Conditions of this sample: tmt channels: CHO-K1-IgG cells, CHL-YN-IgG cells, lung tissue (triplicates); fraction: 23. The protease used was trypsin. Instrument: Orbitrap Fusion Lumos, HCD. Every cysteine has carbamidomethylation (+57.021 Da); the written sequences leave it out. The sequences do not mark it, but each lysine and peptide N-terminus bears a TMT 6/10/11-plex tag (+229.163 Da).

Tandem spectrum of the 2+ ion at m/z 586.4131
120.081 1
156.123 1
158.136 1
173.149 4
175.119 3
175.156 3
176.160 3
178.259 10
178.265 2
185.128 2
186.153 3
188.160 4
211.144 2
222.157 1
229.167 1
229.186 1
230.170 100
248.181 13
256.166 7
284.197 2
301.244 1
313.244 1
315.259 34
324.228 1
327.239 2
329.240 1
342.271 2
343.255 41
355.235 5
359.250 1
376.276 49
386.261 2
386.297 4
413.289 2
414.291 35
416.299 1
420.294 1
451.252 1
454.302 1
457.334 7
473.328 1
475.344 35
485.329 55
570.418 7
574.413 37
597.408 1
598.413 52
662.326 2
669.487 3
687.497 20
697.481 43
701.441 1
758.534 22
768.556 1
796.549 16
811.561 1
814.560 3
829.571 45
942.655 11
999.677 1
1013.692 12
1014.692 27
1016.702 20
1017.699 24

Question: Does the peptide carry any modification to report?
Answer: None to report.

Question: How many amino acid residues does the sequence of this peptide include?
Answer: Peptide length = 7 residues.

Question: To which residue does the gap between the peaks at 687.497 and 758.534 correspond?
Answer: Observed 71.037, residue mass 71.037, matched to alanine (A).

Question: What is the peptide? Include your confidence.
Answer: IAAIVVK 99%

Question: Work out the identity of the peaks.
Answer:
internal AI: 185.13
whole tag: 230.17
internal AAI: 256.17
internal AIV: 284.20
a1: 315.26
b1: 343.26
internal AAIV: 355.24
y1-NH3: 359.25
y1: 376.28
a2: 386.30
b2: 414.29
a3: 457.33
y2: 475.34
b3: 485.33
a4: 570.42
y3: 574.41
b4: 598.41
y4-H2O: 669.49
y4: 687.50
b5: 697.48
y5: 758.53
a6: 768.56
b6: 796.55
y6: 829.57

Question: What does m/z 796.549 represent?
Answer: What appears at m/z 796.549 is b6, namely the first 6 residues (IAAIVV), charge 1+.

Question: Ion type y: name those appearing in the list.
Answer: y1, y2, y3, y4, y5 and y6.

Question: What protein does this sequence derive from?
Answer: Tight junction protein 2 (LOC107976993, A0A8C2MZK3), residues 111 to 117 (shared; other genes: 2).

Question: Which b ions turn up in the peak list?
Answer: b1, b2, b3, b4, b5 and b6.